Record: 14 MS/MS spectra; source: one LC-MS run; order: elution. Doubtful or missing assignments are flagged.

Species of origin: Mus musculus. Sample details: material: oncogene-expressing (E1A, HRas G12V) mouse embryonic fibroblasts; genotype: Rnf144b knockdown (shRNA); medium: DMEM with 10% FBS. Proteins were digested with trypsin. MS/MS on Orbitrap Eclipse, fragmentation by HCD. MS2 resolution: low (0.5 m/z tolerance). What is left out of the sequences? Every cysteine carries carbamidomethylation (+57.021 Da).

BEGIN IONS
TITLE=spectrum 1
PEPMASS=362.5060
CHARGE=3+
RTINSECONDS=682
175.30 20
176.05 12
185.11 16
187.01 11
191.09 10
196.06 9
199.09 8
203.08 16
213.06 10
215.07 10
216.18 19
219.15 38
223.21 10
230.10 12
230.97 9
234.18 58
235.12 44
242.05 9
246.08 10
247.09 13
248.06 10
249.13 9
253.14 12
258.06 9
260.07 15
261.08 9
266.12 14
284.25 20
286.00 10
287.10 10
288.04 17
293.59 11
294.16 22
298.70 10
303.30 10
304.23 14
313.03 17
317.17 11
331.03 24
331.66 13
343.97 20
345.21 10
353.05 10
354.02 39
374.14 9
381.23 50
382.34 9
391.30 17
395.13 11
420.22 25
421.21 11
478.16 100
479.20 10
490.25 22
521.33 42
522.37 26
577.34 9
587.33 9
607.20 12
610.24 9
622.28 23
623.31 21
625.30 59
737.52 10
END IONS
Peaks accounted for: y2 (284.25), y3 (381.23), y7 (737.52), b2-H2O or b5-H2O²⁺ (230.10), y3+i (382.34)
Ranked matches:
1. SCTGALDPHK (high)
PTMs: only the fixed ones
Monoisotopic mass: 1084.4971 Da
Matched intensity: 9%
Measured neutral mass: 1084.496 Da

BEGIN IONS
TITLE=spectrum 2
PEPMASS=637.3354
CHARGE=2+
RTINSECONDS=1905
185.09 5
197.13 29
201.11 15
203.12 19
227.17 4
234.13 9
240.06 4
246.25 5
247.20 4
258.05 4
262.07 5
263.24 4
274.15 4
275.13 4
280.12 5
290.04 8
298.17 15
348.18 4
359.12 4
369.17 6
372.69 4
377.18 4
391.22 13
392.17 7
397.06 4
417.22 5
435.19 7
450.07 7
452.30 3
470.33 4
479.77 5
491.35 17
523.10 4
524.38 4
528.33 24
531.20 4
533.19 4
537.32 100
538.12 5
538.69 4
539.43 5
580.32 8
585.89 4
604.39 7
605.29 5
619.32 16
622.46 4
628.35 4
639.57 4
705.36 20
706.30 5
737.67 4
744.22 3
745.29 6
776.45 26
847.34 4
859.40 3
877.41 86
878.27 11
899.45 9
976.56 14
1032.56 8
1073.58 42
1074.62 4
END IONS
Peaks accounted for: y2 (275.13), y4 (491.35), y5 (604.39), y6 (705.36), y7 (776.45), y8 (877.41), y9 (976.56), y10 (1073.58), y10²⁺ (537.32), b2 (201.11), b3 (298.17), y8-H2O (859.40), y10-H2O²⁺ (528.33), b3-H2O (280.12), a4 (369.17), a5 (470.33), p-H2O²⁺ (628.35), y6+i (706.30), y8+i (878.27), y10+i (1074.62)
Ranked matches:
1. AEPVTATLSEQK (very high)
PTMs: none
Monoisotopic mass: 1272.6561 Da
Matched intensity: 60%
Measured neutral mass: 1272.656 Da

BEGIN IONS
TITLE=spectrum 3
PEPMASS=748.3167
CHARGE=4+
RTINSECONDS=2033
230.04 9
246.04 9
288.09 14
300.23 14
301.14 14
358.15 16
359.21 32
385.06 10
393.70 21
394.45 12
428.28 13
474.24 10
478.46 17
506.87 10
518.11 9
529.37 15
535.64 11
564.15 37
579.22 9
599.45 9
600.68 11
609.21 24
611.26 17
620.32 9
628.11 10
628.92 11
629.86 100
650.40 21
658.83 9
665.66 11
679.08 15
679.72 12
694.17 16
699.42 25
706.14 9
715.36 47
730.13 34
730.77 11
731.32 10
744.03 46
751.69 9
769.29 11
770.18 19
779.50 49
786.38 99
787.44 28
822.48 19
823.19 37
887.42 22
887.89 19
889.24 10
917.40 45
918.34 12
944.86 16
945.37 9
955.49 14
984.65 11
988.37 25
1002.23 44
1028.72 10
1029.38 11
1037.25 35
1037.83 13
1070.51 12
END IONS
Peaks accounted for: y3 (359.21), y4 (474.24), y5 (611.26), y7 (769.29), y9 (955.49), y10 (1070.51), y11²⁺ (564.15), y12²⁺ (629.86), y15²⁺ (779.50), y16²⁺ (823.19), y17²⁺ (887.42), y18²⁺ (944.86), y19²⁺ (1002.23), y20²⁺ (1037.25), b5 (529.37), b7 (715.36), b7²⁺ (358.15), b8 (786.38), b8²⁺ (393.70), b9 (917.40), b10 (988.37), b8+i (787.44), b9+i (918.34)
Ranked matches:
1. RTSPSEGAMANDESAEVMGDGESAHDSPR (very high)
PTMs: none
Monoisotopic mass: 2989.2414 Da
Matched intensity: 57%
Measured neutral mass: 2989.238 Da

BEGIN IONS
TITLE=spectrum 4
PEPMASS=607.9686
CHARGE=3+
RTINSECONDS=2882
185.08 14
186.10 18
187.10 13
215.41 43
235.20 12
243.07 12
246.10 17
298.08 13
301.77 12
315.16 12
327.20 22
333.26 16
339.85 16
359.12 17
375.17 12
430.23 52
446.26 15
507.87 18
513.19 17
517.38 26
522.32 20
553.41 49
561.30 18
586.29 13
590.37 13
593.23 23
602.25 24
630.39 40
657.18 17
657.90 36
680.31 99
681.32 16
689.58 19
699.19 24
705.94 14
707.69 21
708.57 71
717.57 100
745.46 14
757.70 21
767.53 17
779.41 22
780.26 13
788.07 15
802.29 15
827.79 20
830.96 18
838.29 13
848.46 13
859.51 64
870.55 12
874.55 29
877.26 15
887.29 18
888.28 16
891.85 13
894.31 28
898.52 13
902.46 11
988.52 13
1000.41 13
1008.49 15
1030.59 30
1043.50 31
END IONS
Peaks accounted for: y2 (246.10), y3 (375.17), y4 (446.26), y5 (593.23), y6 (680.31), y7 (779.41), y8 (894.31), y9 (1008.49), y10²⁺ (553.41), b4 (517.38), b5 (630.39), b6 (717.57), b9 (1043.50), b9²⁺ (522.32), y6+i (681.32), y7+i (780.26)
Ranked matches:
1. RVTCISPNDVSFAEAR (very high)
PTMs: only the fixed ones
Monoisotopic mass: 1820.8839 Da
Matched intensity: 35%
Measured neutral mass: 1820.884 Da

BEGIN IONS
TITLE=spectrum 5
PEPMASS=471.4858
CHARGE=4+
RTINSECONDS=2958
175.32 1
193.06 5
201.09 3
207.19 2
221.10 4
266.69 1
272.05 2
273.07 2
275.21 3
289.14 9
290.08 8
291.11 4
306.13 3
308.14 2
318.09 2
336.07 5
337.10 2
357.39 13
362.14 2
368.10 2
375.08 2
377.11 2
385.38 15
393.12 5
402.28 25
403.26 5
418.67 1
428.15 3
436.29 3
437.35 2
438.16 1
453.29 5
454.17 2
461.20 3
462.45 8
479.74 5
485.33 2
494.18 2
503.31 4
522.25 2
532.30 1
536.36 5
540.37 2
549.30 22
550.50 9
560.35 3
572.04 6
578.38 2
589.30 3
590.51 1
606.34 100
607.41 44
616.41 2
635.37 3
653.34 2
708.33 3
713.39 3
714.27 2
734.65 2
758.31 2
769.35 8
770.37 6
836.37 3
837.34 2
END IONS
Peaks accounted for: y5 (635.37), y8²⁺ (479.74), y9²⁺ (536.36), b5-H2O (560.35)
Ranked matches:
1. ELHVVYALSHVCGQDR (high)
PTMs: only the fixed ones
Monoisotopic mass: 1881.9156 Da
Matched intensity: 4%
Measured neutral mass: 1881.914 Da

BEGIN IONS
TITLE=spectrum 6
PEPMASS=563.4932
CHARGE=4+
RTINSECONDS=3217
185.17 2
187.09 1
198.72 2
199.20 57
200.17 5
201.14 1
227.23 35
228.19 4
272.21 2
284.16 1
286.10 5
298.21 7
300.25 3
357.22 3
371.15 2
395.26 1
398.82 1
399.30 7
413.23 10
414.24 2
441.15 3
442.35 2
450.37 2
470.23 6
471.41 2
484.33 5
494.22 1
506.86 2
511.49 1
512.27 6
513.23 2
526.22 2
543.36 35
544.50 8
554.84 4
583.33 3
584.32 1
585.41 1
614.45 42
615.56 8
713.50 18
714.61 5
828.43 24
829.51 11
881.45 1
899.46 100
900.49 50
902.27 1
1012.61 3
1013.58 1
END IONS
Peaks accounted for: y7²⁺ (399.30), b3 (272.21), b8 (713.50), a7 (614.45), b8+i (714.61)
Ranked matches:
1. EAAPDTGAEPSPEDSDPTYSSK (high)
PTMs: none
Monoisotopic mass: 2249.9448 Da
Matched intensity: 15%
Measured neutral mass: 2249.944 Da

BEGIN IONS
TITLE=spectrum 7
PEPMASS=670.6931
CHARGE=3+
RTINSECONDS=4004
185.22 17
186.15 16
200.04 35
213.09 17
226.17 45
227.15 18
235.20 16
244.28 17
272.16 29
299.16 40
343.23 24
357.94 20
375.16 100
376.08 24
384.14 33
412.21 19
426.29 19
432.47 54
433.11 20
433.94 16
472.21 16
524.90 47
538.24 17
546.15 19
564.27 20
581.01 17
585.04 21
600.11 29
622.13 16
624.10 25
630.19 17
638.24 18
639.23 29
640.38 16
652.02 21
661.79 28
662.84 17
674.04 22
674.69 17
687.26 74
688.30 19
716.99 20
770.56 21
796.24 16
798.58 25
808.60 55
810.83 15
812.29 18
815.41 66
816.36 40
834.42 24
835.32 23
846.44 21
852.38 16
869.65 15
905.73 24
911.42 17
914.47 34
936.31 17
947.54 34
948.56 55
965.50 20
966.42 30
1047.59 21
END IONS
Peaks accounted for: y2 (272.16), y3 (343.23), y4 (472.21), y6 (687.26), y7 (815.41), y8 (914.47), b2 (200.04), b3 (299.16), b4 (412.21), b9 (911.42), b16²⁺ (834.42), y11²⁺ or y5 (600.11), y6+i (688.30), y7+i (816.36)
Ranked matches:
1. AQVLLSEAVGQVQSQEAPR (very high)
PTMs: none
Monoisotopic mass: 2009.0542 Da
Matched intensity: 27%
Measured neutral mass: 2009.057 Da

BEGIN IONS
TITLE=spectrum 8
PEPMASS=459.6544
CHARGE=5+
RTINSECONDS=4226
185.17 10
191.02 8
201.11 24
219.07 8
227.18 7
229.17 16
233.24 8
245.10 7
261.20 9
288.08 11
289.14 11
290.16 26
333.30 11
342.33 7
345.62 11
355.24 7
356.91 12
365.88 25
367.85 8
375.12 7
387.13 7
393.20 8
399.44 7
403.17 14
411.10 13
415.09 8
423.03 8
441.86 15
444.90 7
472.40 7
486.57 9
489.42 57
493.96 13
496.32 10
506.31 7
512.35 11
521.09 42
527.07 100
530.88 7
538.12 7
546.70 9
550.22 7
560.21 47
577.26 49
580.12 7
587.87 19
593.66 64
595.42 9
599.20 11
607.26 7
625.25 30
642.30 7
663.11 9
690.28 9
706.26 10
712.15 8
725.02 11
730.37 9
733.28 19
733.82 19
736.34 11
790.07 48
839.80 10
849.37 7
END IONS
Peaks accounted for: y3 (393.20), y4 (506.31), y6 (730.37), y6²⁺ (365.88), y10²⁺ (625.25), y11²⁺ (690.28), y12²⁺ (733.28), y12³⁺ (489.42), y13²⁺ (790.07), y13³⁺ (527.07), y14²⁺ (839.80), y14³⁺ (560.21), b3 (290.16), b4 (403.17), y7-H2O (849.37), y15³⁺ or y5 (593.66)
Ranked matches:
1. AAFLLTVLSERPEHHSLAFR (very high)
PTMs: none
Monoisotopic mass: 2293.2331 Da
Matched intensity: 47%
Measured neutral mass: 2293.236 Da

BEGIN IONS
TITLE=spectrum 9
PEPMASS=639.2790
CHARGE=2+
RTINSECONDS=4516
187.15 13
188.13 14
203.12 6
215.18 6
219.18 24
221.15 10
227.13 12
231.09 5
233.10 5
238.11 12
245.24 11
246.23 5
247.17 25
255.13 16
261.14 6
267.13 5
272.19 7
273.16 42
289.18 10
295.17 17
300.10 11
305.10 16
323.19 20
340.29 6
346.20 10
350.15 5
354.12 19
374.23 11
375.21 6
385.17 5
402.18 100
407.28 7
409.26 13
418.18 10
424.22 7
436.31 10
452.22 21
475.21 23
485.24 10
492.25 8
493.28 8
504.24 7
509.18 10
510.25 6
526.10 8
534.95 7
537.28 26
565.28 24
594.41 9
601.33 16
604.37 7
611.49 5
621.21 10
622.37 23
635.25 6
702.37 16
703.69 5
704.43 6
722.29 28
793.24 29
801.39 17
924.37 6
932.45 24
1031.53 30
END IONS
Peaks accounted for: y4 (504.24), y5 (635.25), y6 (722.29), y7 (793.24), y8 (924.37), b3 (354.12), b4 (485.24)
Ranked matches:
1. (-17.03)-QELMASMEEAR (high)
PTMs: cyclisation to pyroglutamate on the N-terminus
Monoisotopic mass: 1276.5428 Da
Matched intensity: 12%
Measured neutral mass: 1276.543 Da

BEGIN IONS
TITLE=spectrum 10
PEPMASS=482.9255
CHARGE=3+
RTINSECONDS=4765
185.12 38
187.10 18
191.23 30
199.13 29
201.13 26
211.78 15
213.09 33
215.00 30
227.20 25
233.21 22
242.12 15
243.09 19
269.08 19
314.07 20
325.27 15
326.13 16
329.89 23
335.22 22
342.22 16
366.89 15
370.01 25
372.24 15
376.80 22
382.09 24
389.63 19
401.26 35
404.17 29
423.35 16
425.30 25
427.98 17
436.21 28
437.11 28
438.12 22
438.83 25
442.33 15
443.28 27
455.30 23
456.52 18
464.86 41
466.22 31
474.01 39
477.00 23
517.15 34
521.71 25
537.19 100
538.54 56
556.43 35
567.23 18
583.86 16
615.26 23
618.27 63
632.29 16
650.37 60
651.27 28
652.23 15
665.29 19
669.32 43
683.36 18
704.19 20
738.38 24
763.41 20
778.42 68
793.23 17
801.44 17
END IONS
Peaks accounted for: y3 (404.17), y4 (517.15), y5 (618.27), y6 (778.42), y6²⁺ (389.63), b2 (243.09), b4 (443.28), b5 (556.43), b6 (669.32), b6²⁺ (335.22), b8²⁺ (466.22)
Ranked matches:
1. LESLLLCTLNDR (very high)
PTMs: only the fixed ones
Monoisotopic mass: 1445.7548 Da
Matched intensity: 23%
Measured neutral mass: 1445.755 Da

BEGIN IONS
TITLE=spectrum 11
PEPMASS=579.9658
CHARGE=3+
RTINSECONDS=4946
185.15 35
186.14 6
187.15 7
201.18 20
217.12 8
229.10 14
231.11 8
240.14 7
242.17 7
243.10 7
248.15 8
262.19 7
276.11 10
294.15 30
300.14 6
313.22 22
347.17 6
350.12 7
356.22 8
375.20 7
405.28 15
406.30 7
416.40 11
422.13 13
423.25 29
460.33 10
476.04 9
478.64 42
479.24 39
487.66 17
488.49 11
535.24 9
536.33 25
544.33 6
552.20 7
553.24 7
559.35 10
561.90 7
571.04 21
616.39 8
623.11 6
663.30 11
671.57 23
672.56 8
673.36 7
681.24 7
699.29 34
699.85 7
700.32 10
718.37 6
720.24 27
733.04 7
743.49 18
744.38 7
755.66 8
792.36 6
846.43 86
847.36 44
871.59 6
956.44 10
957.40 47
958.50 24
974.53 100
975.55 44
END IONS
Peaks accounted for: y2 (262.19), y3 (375.20), y5 (616.39), y10²⁺ (623.11), y11²⁺ (671.57), y13²⁺ (755.66), b2 (229.10), b3 (300.14), b10²⁺ (561.90), b8-H2O²⁺ (416.40), a2 (201.18), b7 or y12²⁺ (720.24)
Ranked matches:
1. DLAPPPEECLQLISR (high)
PTMs: only the fixed ones
Monoisotopic mass: 1736.8767 Da
Matched intensity: 13%
Measured neutral mass: 1736.876 Da

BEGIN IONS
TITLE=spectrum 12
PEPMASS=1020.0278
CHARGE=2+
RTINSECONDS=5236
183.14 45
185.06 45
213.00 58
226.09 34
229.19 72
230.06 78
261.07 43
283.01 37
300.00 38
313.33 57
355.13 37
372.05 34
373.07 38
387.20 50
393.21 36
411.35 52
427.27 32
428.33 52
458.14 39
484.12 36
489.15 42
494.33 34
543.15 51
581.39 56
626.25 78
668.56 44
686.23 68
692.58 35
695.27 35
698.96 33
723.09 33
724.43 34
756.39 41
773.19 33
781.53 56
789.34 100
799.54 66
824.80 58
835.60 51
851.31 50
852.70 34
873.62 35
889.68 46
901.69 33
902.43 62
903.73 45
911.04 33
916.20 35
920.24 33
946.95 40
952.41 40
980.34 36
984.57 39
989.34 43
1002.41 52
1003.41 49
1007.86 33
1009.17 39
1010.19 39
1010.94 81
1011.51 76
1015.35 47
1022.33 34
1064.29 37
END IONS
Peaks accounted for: y2 (261.07), y4 (489.15), y5 (626.25), y6 (789.34), y7 (902.43), b2 (185.06), b3 (300.00), b5 (458.14), b7 (686.23), p-H2O²⁺ (1010.94)
Ranked matches:
1. SPDTGLDLPQLLYHVENK (very high)
PTMs: none
Monoisotopic mass: 2038.0371 Da
Matched intensity: 20%
Measured neutral mass: 2038.041 Da

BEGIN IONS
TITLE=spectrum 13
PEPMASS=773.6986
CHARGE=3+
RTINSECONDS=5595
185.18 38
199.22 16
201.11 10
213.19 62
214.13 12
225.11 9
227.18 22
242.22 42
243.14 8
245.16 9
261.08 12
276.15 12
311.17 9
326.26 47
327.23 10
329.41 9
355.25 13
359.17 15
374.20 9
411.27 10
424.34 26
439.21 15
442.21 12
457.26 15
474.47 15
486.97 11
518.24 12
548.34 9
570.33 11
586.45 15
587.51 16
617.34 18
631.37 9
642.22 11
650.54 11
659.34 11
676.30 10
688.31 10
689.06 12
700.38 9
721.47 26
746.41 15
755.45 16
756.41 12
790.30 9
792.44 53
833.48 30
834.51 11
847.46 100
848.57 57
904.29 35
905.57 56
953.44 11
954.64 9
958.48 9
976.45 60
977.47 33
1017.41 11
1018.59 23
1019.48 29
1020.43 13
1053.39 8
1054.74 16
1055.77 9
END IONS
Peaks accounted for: y2 (276.15), y4 (518.24), y5 (617.34), y6 (746.41), y7 (833.48), y9 (1019.48), b8 (904.29), b9 (1017.41), y7+i (834.51), y9+i (1020.43)
Ranked matches:
1. DSLDDQDDLLGLDASEVELTR (high)
PTMs: none
Monoisotopic mass: 2318.0761 Da
Matched intensity: 14%
Measured neutral mass: 2318.074 Da

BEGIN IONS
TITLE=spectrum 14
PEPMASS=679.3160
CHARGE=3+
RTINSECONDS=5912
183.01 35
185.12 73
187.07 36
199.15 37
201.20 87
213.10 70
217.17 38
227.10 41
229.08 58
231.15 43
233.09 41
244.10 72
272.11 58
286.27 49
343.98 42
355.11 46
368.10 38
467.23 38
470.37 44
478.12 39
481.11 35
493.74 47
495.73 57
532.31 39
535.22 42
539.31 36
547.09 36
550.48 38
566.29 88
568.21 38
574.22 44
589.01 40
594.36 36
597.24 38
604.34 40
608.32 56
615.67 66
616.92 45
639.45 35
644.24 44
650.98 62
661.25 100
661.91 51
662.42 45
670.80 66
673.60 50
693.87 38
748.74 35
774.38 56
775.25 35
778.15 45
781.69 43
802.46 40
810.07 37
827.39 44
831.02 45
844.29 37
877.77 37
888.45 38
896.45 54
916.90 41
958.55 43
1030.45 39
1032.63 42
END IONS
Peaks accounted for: y11²⁺ (539.31), b14²⁺ (644.24), b19²⁺ (916.90), a3 (286.27), b9 or b18²⁺ (888.45), p-H2O³⁺ (673.60)
Ranked matches:
1. QGKGEDEGSAGSLACTQVGGK (low)
Measured neutral mass: 2034.926 Da